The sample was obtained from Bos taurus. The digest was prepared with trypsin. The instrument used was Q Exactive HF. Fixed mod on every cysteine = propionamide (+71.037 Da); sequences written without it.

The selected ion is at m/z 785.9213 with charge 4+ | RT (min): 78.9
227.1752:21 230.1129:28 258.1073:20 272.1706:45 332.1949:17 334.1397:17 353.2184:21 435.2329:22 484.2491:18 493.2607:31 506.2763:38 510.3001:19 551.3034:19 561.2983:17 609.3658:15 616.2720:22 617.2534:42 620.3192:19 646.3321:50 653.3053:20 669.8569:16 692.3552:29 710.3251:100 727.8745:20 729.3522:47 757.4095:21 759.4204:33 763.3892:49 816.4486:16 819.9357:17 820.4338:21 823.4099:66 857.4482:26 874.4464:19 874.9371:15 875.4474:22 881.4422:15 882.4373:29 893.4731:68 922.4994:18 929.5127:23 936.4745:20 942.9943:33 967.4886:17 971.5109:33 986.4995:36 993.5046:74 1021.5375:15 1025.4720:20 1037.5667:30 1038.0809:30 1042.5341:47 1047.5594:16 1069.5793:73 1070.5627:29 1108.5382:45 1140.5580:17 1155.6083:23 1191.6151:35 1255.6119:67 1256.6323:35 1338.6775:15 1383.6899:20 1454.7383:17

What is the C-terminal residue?
R = arginine.

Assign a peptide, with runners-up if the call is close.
{"QTFGEAIKQPGVVFIAAKFDGILGM[Oxidation]AYPR": 0.99}

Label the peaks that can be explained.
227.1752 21 int. IL
230.1129 28 b2
258.1073 20 int. GEA
272.1706 45 y2
332.1949 17 int. FIA
334.1397 17 int. FGE
353.2184 21 int. PGVV
435.2329 22 y3
484.2491 18 unassigned
493.2607 31 b9-18^2
506.2763 38 y4
510.3001 19 unassigned
551.3034 19 unassigned
561.2983 17 unassigned
609.3658 15 unassigned
616.2720 22 b6-18
617.2534 42 b6-17
620.3192 19 b12-17^2
646.3321 50 y6-64
653.3053 20 y5
669.8569 16 b13-17^2
692.3552 29 y12^2
710.3251 100 y6
727.8745 20 y13^2
729.3522 47 b7-18
757.4095 21 unassigned
759.4204 33 unassigned
763.3892 49 y14^2
816.4486 16 unassigned
819.9357 17 y15^2
820.4338 21 y15^2 13C
823.4099 66 y7
857.4482 26 b8-18
874.4464 19 unassigned
874.9371 15 unassigned
875.4474 22 b8
881.4422 15 unassigned
882.4373 29 unassigned
893.4731 68 y16^2
922.4994 18 unassigned
929.5127 23 y9-64
936.4745 20 unassigned
942.9943 33 y17^2
967.4886 17 unassigned
971.5109 33 unassigned
986.4995 36 b9-17
993.5046 74 y9
1021.5375 15 unassigned
1025.4720 20 unassigned
1037.5667 30 y20-64^2
1038.0809 30 unassigned
1042.5341 47 unassigned
1047.5594 16 precursor^3
1069.5793 73 y20^2
1070.5627 29 unassigned
1108.5382 45 y10
1140.5580 17 b11-17
1155.6083 23 unassigned
1191.6151 35 y11-64
1255.6119 67 y11
1256.6323 35 unassigned
1338.6775 15 unassigned
1383.6899 20 y12
1454.7383 17 y13

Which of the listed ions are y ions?
y2, y3, y4, y5, y6, y7, y9, y10, y11, y12, y13, y14, y15, y16, y17 and y20.

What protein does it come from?
Cathepsin D (CTSD, P80209), residues 155 to 183.

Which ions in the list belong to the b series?
b2 and b8.